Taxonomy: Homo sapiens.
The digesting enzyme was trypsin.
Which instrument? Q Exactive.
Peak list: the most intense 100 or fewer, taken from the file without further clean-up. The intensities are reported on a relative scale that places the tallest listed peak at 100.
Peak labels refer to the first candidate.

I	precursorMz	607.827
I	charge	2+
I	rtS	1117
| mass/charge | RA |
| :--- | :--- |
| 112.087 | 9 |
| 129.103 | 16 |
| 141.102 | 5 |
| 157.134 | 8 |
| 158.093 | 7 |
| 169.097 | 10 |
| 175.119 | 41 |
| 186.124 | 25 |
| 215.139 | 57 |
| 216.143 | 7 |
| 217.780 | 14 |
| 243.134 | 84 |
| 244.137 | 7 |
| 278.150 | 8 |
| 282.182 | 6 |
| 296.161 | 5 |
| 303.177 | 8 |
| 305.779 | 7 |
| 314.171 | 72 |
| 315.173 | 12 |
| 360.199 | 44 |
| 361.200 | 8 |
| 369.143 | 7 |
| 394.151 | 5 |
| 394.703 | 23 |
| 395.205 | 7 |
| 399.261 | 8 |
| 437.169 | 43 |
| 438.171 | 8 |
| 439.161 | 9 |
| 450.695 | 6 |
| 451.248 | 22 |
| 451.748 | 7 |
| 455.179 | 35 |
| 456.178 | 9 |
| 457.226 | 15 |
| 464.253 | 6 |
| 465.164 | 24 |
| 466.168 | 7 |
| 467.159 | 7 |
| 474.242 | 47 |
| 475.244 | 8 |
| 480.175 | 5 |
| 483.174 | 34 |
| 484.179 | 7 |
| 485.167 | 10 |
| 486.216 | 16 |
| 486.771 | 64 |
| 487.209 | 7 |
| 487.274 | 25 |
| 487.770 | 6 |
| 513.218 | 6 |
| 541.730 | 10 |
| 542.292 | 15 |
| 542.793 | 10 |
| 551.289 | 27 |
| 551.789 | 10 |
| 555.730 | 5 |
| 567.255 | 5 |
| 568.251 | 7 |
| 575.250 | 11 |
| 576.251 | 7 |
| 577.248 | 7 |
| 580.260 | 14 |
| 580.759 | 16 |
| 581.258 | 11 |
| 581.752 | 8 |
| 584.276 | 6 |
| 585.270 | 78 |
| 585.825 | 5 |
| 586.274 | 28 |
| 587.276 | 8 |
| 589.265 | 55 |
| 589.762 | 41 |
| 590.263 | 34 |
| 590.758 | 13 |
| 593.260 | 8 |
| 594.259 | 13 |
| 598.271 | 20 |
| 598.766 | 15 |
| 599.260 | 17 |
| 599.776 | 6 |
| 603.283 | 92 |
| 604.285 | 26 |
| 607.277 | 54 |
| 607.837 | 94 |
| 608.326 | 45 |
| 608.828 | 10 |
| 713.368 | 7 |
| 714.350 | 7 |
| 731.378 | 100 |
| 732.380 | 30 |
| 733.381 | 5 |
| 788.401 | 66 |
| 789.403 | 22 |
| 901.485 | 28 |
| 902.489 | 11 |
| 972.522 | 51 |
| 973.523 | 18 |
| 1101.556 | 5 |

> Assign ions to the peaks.
* 175.119 = y1
* 303.177 = y3
* 360.199 = y4
* 474.242 = y5
* 603.283 = y6
* 788.401 = y7
* 394.703 = y7++
* 901.485 = y8
* 451.248 = y8++
* 972.522 = y9
* 1101.556 = y10
* 551.289 = y10++
* 243.134 = b2
* 314.171 = b3
* 158.093 = y1-NH3
* 585.270 = y6-H2O
* 296.161 = b3-H2O
* 215.139 = a2
* 542.292 = int LK[+57.0215]EN
* 112.087 = imm. R-NH3
* 216.143 = a2 isotope
* 244.137 = b2 isotope
* 315.173 = b3 isotope
* 361.200 = y4 isotope
* 395.205 = y7++ isotope
* 451.748 = y8++ isotope
* 475.244 = y5 isotope
* 551.789 = y10++ isotope
* 586.274 = y6-H2O isotope
* 587.276 = y6-H2O 2nd isotope
* 604.285 = y6 isotope
* 789.403 = y7 isotope
* 902.489 = y8 isotope
* 973.523 = y9 isotope

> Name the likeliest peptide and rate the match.
1. LEALK[+57.0215]ENGGAR - 0.90

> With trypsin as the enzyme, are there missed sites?
No, none.

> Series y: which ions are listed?
y1, y3, y4, y5, y6, y7, y8, y9 and y10.